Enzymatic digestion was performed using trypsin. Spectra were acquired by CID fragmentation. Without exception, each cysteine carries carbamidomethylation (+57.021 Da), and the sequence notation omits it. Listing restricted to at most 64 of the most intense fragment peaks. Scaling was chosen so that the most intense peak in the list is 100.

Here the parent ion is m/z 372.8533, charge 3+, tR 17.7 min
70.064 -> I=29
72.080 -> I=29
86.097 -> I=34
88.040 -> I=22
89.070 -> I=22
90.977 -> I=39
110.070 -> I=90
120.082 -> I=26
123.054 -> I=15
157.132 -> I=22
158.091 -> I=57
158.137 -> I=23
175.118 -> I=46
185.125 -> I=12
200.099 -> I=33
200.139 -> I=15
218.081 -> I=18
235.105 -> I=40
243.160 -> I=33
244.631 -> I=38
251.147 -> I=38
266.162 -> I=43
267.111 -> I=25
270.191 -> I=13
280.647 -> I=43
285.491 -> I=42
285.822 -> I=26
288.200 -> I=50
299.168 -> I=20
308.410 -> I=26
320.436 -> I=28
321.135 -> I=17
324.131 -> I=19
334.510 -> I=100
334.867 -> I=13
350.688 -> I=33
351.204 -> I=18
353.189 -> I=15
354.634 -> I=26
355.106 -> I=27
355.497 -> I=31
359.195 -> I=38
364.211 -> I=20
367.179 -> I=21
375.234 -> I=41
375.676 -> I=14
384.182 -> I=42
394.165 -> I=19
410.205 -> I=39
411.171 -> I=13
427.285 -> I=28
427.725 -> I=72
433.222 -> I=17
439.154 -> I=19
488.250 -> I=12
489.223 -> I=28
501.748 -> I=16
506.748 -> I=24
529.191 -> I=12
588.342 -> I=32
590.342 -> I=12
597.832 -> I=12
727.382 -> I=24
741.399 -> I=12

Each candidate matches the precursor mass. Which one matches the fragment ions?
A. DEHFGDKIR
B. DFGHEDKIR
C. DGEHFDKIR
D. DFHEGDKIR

Candidate D.

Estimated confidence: very high, 99%
Fragment ions: y8³⁺ 334.51 | immonium H 110.07 | y7²⁺ 427.73 | y1-NH3 158.09 | y2 288.20 | y1 175.12 | y4²⁺ 266.16 | a2 235.11 | y6²⁺ 359.20 | immonium L/I 86.10 | y5 588.34 | immonium F 120.08 | a1 88.04 | precursor-NH3³⁺ 367.18 | internal HEGD 439.15 | internal HEG 324.13 | y3-NH3²⁺ 200.14 | y2-H2O 270.19